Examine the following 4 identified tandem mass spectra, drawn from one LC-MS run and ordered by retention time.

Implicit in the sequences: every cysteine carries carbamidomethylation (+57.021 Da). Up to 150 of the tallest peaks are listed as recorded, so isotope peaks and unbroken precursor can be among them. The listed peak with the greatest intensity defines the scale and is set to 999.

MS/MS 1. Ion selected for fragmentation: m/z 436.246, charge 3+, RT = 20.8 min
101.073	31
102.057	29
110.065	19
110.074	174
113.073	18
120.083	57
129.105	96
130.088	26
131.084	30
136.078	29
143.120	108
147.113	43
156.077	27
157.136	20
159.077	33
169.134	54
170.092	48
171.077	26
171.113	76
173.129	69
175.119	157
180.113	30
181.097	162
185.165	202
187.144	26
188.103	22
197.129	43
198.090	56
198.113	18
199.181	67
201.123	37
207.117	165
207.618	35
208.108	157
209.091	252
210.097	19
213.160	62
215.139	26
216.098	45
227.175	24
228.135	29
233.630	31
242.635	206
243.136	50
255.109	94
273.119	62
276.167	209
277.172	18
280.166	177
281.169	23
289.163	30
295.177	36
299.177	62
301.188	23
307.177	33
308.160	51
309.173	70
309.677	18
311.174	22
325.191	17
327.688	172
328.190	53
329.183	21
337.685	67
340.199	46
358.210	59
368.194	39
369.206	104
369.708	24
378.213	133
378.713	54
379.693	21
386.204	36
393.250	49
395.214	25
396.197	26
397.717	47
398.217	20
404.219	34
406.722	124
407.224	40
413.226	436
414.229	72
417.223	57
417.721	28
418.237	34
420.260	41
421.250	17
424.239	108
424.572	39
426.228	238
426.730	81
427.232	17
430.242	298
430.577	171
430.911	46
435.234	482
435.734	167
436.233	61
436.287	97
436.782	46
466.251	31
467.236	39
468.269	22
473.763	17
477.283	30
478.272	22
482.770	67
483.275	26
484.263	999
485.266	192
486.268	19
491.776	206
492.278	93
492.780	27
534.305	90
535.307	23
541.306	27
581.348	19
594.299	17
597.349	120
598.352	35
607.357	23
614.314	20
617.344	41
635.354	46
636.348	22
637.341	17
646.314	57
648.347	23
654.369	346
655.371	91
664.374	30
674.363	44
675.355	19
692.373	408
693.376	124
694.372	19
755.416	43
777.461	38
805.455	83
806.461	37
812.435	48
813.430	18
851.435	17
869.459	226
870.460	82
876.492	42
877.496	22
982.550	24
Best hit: QPVLGGTGIAHTR, probability 0.99
Modifications: none
Protein: Glutamine--fructose-6-phosphate aminotransferase [isomerizing] (glmS, Q7NA97)
Peak identities: 101.07 is immonium Q, 110.07 is immonium H, 131.08 is internal GT-CO, 143.12 is internal LG-CO, 159.08 is internal GT, 169.13 is internal PV-CO, 171.11 is internal LG, 175.12 is y1, 185.17 is internal VL-CO, 197.13 is internal PV, 198.09 is internal GGT-H2O, 198.11 is y3-H2O(2+), 207.12 is y3(2+), 207.62 is y3(2+) iso1, 208.11 is b2-H2O, 209.09 is b2-NH3, 210.10 is b2-NH3 iso1, 213.16 is internal VL, 216.10 is internal GGT, 228.14 is internal LGG, 233.63 is y4-H2O(2+), 242.64 is y4(2+), 243.14 is y4(2+) iso1, 273.12 is internal GGTG, 276.17 is y2, 277.17 is y2 iso1, 299.18 is y5(2+), 307.18 is b3-H2O, 308.16 is b3-NH3, 325.19 is b3, 327.69 is y6(2+), 328.19 is y10(3+), 329.18 is internal LGGT, 369.21 is y7-H2O(2+), 369.71 is y7-H2O(2+) iso1, 378.21 is y7(2+), 378.71 is y7(2+) iso1, 395.21 is y3-H2O, 396.20 is y3-NH3, 397.72 is y8-H2O(2+), 398.22 is y8-H2O(2+) iso1, 406.72 is y8(2+), 407.22 is y8(2+) iso1, 413.23 is y3, 414.23 is y3 iso1, 420.26 is b4-H2O, 421.25 is b4-NH3, 426.23 is y9-H2O(2+), 426.73 is y9-H2O(2+) iso1, 427.23 is y9-H2O(2+) iso2, 430.24 is precursor-H2O(3+), 430.58 is precursor-H2O(3+) iso1, 430.91 is precursor-H2O(3+) iso2, 466.25 is y4-H2O, 467.24 is y4-NH3, 477.28 is b5-H2O, 482.77 is y10-H2O(2+), 483.28 is y10-H2O(2+) iso1, 484.26 is y4, 485.27 is y4 iso1, 486.27 is y4 iso2, 491.78 is y10(2+), 492.28 is y10(2+) iso1, 492.78 is y10(2+) iso2, 534.31 is b6-H2O, 535.31 is b6-H2O iso1, 541.31 is y11(2+), 597.35 is y5, 598.35 is y5 iso1, 635.35 is b7-H2O, 636.35 is b7-H2O iso1, 637.34 is y6-NH3, 654.37 is y6, 655.37 is y6 iso1, 692.37 is b8-H2O, 693.38 is b8-H2O iso1, 694.37 is b8-H2O iso2, 755.42 is y7, 805.46 is b9-H2O, 806.46 is b9-H2O iso1, 812.44 is y8, 813.43 is y8 iso1, 869.46 is y9, 870.46 is y9 iso1, 876.49 is b10-H2O, 877.50 is b10-H2O iso1, 982.55 is y10

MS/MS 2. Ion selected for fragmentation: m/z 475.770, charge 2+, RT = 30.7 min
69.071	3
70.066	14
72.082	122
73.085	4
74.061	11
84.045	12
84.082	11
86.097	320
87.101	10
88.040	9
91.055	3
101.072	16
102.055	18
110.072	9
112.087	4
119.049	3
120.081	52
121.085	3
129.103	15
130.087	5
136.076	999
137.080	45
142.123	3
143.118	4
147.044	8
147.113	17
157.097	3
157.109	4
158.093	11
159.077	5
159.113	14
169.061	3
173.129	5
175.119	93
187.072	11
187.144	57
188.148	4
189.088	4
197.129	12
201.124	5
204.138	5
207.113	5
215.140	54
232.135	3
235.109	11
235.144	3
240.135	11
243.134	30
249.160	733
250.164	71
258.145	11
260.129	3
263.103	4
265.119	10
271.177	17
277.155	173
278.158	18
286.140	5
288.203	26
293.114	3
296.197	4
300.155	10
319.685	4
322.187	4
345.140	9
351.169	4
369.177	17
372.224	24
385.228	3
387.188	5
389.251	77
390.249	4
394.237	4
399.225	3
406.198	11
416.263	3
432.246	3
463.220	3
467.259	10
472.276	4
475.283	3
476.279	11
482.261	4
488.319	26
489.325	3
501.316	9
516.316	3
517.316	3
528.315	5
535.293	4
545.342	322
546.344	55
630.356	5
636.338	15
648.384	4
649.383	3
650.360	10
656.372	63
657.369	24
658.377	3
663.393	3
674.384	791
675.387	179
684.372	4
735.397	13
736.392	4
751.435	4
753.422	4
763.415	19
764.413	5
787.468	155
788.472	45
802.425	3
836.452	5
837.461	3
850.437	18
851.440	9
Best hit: YLEGVTIR, probability 0.99
Modifications: none
Protein: Leucine--tRNA ligase (leuS, Q7N755)
Peak identities: 72.08 is immonium V, 73.09 is immonium V iso1, 74.06 is immonium T, 84.05 is immonium E-H2O, 86.10 is immonium L/I, 87.10 is immonium L/I iso1, 102.06 is immonium E, 112.09 is immonium R-NH3, 129.10 is internal GV-CO, 136.08 is immonium Y, 137.08 is immonium Y iso1, 157.10 is internal GV, 157.11 is y1-H2O, 158.09 is y1-NH3, 159.08 is internal EG-CO, 169.06 is internal EG-H2O, 173.13 is internal VT-CO, 175.12 is y1, 187.07 is internal EG, 187.14 is internal TI-CO, 188.15 is internal TI-CO iso1, 197.13 is internal TI-H2O, 201.12 is internal VT, 215.14 is internal TI, 240.14 is internal GVT-H2O, 243.13 is internal LE, 249.16 is a2, 250.16 is a2 iso1, 258.15 is internal GVT, 271.18 is y2-NH3, 277.16 is b2, 278.16 is b2 iso1, 286.14 is internal EGV, 288.20 is y2, 300.16 is internal LEG, 372.22 is y3-NH3, 385.23 is y7-H2O(2+), 387.19 is internal EGVT, 389.25 is y3, 390.25 is y3 iso1, 394.24 is y7(2+), 399.23 is internal LEGV, 406.20 is b3, 463.22 is b4, 467.26 is precursor-NH3(2+), 488.32 is y4, 489.33 is y4 iso1, 528.32 is y5-NH3, 545.34 is y5, 546.34 is y5 iso1, 656.37 is y6-H2O, 657.37 is y6-H2O iso1, 658.38 is y6-H2O iso2, 674.38 is y6, 675.39 is y6 iso1, 787.47 is y7, 788.47 is y7 iso1

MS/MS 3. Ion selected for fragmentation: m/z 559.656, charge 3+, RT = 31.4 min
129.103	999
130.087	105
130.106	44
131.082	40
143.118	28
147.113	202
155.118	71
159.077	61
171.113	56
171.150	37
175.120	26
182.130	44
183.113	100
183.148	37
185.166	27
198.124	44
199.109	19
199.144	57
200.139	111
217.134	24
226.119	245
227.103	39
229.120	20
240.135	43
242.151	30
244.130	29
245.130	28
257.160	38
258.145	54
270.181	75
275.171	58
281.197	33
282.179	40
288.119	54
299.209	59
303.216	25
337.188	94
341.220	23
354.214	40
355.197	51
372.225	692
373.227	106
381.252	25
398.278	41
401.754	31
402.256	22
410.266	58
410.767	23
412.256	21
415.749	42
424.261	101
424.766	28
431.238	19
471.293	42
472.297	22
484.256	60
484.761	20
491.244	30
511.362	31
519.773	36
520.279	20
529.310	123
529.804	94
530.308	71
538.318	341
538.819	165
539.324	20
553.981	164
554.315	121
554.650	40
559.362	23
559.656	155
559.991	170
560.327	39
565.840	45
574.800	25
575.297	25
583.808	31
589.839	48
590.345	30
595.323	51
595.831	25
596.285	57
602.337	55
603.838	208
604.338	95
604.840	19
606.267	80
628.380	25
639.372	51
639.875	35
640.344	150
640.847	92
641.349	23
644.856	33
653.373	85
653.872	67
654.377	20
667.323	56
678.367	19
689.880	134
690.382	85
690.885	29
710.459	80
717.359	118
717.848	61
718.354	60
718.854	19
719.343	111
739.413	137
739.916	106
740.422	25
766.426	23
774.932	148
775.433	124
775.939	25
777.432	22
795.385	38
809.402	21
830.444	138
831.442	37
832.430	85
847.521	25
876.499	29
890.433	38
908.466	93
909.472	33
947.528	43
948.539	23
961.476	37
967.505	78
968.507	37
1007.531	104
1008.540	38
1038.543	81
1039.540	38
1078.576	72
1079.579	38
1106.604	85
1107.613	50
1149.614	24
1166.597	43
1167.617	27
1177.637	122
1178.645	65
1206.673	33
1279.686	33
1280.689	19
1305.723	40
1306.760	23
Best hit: KAVVLQAHLDMVPQK, probability 0.99
Modifications: none
Protein: Cytosol non-specific dipeptidase (pepD, A0A6L9JLP9)
Peak identities: 129.10 is y1-H2O, 130.09 is y1-NH3, 130.11 is y1-H2O iso1, 143.12 is internal AV-CO, 147.11 is y1, 171.11 is internal AV, 171.15 is internal VV-CO, 182.13 is b2-H2O, 183.11 is b2-NH3, 198.12 is internal PQ-CO, 199.14 is internal VV, 200.14 is b2, 226.12 is internal PQ, 229.12 is internal LD, 242.15 is internal LQ, 257.16 is y2-H2O, 258.15 is y2-NH3, 270.18 is internal AVV, 275.17 is y2, 281.20 is b3-H2O, 282.18 is b3-NH3, 299.21 is b3, 341.22 is internal VLQ, 354.21 is y3-H2O, 355.20 is y3-NH3, 372.23 is y3, 373.23 is y3 iso1, 381.25 is b4-NH3, 398.28 is b4, 412.26 is internal VLQA, 415.75 is b8-NH3(2+), 424.26 is b8(2+), 424.77 is b8(2+) iso1, 471.29 is y4, 472.30 is y4 iso1, 484.26 is y8(2+), 484.76 is y8(2+) iso1, 511.36 is b5, 519.77 is y9(2+), 520.28 is y9(2+) iso1, 529.31 is b10-H2O(2+), 529.80 is b10-NH3(2+), 530.31 is b10-NH3(2+) iso1, 538.32 is b10(2+), 538.82 is b10(2+) iso1, 539.32 is b10(2+) iso2, 553.98 is precursor-NH3(3+), 554.32 is precursor-NH3(3+) iso1, 554.65 is precursor-NH3(3+) iso2, 559.66 is precursor(3+), 559.99 is precursor(3+) iso1, 560.33 is precursor(3+) iso2, 574.80 is y10-H2O(2+), 575.30 is y10-NH3(2+), 583.81 is y10(2+), 595.32 is b11-NH3(2+), 595.83 is b11-NH3(2+) iso1, 602.34 is y5, 603.84 is b11(2+), 604.34 is b11(2+) iso1, 604.84 is b11(2+) iso2, 640.34 is y11(2+), 640.85 is y11(2+) iso1, 641.35 is y11(2+) iso2, 644.86 is b12-NH3(2+), 653.37 is b12(2+), 653.87 is b12(2+) iso1, 654.38 is b12(2+) iso2, 689.88 is y12(2+), 690.38 is y12(2+) iso1, 690.89 is y12(2+) iso2, 710.46 is b7, 717.36 is y6, 718.35 is y6 iso1, 739.41 is y13(2+), 739.92 is y13(2+) iso1, 740.42 is y13(2+) iso2, 766.43 is y14-NH3(2+), 774.93 is y14(2+), 775.43 is y14(2+) iso1, 775.94 is y14(2+) iso2, 830.44 is y7, 831.44 is y7 iso1, 847.52 is b8, 967.51 is y8, 968.51 is y8 iso1, 1038.54 is y9, 1039.54 is y9 iso1, 1166.60 is y10, 1167.62 is y10 iso1, 1206.67 is b11, 1279.69 is y11, 1280.69 is y11 iso1, 1305.72 is b12
Apparently also in the isolation window: SAELLDNMAR, 2+, precursor 560.28. Ions: 159.08 is b2, 175.12 is y1, 288.12 is b3, 491.24 is y4, 606.27 is y5, 719.34 is y6, 832.43 is y7, 961.48 is y8

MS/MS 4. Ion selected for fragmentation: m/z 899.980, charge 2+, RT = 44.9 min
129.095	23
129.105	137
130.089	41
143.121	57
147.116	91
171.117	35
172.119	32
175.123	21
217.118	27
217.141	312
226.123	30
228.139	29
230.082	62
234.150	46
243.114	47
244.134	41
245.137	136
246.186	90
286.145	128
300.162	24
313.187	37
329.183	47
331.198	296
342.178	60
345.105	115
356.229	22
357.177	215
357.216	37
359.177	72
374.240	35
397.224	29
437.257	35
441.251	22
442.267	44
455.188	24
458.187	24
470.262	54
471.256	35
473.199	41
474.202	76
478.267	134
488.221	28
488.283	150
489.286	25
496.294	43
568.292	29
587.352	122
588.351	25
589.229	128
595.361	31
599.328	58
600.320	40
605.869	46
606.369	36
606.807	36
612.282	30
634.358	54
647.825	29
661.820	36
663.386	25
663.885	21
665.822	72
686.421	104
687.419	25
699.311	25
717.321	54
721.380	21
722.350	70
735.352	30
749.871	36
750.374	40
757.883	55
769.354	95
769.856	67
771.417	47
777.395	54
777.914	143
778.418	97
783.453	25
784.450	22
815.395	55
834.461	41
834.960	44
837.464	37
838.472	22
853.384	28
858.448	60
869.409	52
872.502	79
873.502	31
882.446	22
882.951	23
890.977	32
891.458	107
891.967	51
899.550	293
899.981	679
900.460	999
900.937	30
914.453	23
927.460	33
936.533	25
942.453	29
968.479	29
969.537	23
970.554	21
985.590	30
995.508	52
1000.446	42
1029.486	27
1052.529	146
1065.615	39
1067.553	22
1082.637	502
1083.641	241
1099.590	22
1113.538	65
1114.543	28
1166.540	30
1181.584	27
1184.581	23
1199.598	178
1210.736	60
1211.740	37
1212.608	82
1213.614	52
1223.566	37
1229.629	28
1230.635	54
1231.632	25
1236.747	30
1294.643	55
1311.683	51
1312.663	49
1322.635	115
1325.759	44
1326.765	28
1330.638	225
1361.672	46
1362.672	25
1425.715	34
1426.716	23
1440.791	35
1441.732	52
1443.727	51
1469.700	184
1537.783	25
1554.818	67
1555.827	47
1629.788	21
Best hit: MINDDKPLWVVNQVK, probability 0.99
Modifications: none
Protein: UDP-N-acetyl-D-mannosamine dehydrogenase (wecC, A0A6L9JN90)
Peak identities: 129.11 is y1-H2O, 130.09 is y1-NH3, 147.12 is y1, 230.08 is internal ND, 243.11 is internal NQ, 244.13 is internal DK, 245.14 is b2, 246.19 is y2, 313.19 is internal VVN, 342.18 is internal VNQ, 345.11 is internal NDD, 356.23 is y3-H2O, 357.22 is y3-NH3, 359.18 is b3, 374.24 is y3, 397.22 is internal PLW, 441.25 is internal VVNQ, 458.19 is internal INDD, 471.26 is y4-NH3, 473.20 is internal NDDK, 474.20 is b4, 488.28 is y4, 489.29 is y4 iso1, 496.29 is internal PLWV, 587.35 is y5, 588.35 is y5 iso1, 589.23 is b5, 595.36 is internal PLWVV, 605.87 is y10(2+), 606.37 is y10(2+) iso1, 606.81 is b10(2+), 647.83 is b11-NH3(2+), 663.39 is y11(2+), 663.89 is y11(2+) iso1, 686.42 is y6, 687.42 is y6 iso1, 699.31 is b6-H2O, 717.32 is b6, 777.40 is b13(2+), 777.91 is y13(2+), 778.42 is y13(2+) iso1, 834.46 is y14(2+), 834.96 is y14(2+) iso1, 872.50 is y7, 873.50 is y7 iso1, 890.98 is precursor-H2O(2+), 891.46 is precursor-NH3(2+), 891.97 is precursor-NH3(2+) iso1, 899.98 is precursor(2+), 927.46 is b8, 985.59 is y8, 1065.62 is y9-NH3, 1082.64 is y9, 1083.64 is y9 iso1, 1113.54 is b9, 1114.54 is b9 iso1, 1210.74 is y10, 1211.74 is y10 iso1, 1212.61 is b10, 1213.61 is b10 iso1, 1294.64 is b11-NH3, 1311.68 is b11, 1325.76 is y11, 1326.77 is y11 iso1, 1425.72 is b12, 1426.72 is b12 iso1, 1440.79 is y12, 1537.78 is y13-NH3, 1554.82 is y13, 1555.83 is y13 iso1
Apparently also in the isolation window: GIDAIMFGHSHGVFPSK, 2+, precursor 900.44. Ions: 171.12 is b2, 234.15 is y2, 286.15 is b3, 331.20 is y3, 357.18 is b4, 470.26 is b5, 478.27 is y4, 634.36 is y6, 771.42 is y7, 858.45 is y8, 942.45 is b9, 995.51 is y9, 1029.49 is b10, 1052.53 is y10, 1166.54 is b11, 1199.60 is y11, 1223.57 is b12, 1322.64 is b13, 1330.64 is y12, 1443.73 is y13, 1469.70 is b14, 1629.79 is y15

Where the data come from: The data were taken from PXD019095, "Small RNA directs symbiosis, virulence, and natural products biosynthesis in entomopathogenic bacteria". Sample from Photorhabdus laumondii. The study examines how the Hfq-dependent small RNA ArcZ controls specialized metabolite production in entomopathogenic bacteria by base-pairing with the mRNA of the repressor HexA. Label-free proteomics of bacterial cell pellets was used alongside transcriptomics to describe the regulon. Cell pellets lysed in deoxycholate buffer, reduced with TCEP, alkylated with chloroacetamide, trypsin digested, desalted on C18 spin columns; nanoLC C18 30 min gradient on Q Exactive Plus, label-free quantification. Digestion protease: trypsin.